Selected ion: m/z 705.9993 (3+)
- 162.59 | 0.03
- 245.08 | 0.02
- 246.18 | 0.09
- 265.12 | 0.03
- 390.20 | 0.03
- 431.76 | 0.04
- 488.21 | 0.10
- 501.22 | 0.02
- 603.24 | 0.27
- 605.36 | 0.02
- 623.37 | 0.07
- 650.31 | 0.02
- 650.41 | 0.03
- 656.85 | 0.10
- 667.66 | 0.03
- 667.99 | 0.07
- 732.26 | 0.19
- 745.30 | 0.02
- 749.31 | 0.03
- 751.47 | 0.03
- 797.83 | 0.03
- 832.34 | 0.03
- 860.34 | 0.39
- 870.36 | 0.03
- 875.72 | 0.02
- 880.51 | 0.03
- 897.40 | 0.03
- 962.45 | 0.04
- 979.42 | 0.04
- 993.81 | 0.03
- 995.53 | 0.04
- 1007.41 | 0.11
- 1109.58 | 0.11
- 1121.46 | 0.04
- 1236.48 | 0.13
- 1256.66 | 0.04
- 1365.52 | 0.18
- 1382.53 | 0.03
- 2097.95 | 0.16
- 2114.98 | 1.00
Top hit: DRTDDEQFNDEKTYLVK
Conf.: very strong, 99%
Runners-up: none
Modified residues: none | Molecular formula: C90H138N24O35 | Calculated monoisotopic mass: 2114.9756 Da | Matched intensity: 49% | Backbone bonds with an ion: 11 of 16 | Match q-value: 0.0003
Assigned peaks: 860.34 -> b7; 603.24 -> b5; 1365.52 -> b11; 1236.48 -> b10; 1007.41 -> b8; 1109.58 -> y9; 488.21 -> b4; 246.18 -> y2; 623.37 -> y5; 1121.46 -> b9; 995.53 -> y8; 431.76 -> y7-H2O^2; 1256.66 -> y10; 870.36 -> b14-H2O^2; 880.51 -> y7; 797.83 -> b13^2; 265.12 -> int. TY; 832.34 -> a7; 667.66 -> y16^3; 751.47 -> y6; 605.36 -> y5-H2O; 245.08 -> int. DE

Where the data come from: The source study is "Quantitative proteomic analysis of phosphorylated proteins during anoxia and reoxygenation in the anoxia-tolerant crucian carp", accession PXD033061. The sample is from Carassius carassius. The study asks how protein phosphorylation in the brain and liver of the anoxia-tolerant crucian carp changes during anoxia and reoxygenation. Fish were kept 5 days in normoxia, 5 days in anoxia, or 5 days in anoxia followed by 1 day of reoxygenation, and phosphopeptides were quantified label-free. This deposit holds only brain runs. Conditions of this sample: material: brain; extract: phosphopeptides (TiO2 enrichment). Protein cleavage by trypsin. The spectra were recorded on Q Exactive.